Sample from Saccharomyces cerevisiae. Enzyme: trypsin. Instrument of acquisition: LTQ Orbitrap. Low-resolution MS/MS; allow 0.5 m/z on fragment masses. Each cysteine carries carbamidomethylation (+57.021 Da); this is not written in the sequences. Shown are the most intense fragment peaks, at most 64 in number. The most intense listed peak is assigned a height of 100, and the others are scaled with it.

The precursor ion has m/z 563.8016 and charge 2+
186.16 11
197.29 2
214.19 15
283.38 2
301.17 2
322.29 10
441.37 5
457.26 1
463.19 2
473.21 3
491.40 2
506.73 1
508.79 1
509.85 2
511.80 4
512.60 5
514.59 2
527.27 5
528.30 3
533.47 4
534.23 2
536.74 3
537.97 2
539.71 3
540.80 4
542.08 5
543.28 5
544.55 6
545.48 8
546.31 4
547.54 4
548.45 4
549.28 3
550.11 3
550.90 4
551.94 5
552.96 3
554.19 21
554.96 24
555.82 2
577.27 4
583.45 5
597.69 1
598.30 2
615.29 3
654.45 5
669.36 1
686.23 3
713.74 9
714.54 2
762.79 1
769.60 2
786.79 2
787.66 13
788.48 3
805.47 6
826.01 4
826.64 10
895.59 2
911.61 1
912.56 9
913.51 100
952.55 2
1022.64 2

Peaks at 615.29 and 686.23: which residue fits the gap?
Gap: 70.94 | Match: alanine (A) | Residue mass: 71.04

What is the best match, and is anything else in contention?
1. NVSGDAAALFR(+6) (confidence 99%)

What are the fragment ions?
- a2, 186.16
- b2, 214.19
- y3, 441.37
- b5, 473.21
- b6-NH3, 527.27
- parent-H2O++, 554.96
- y5, 583.45
- b7-NH3, 598.30
- b7, 615.29
- y6, 654.45
- b8, 686.23
- y7, 769.60
- y8, 826.64
- y9, 913.51

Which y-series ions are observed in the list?
y3, y5, y6, y7, y8 and y9.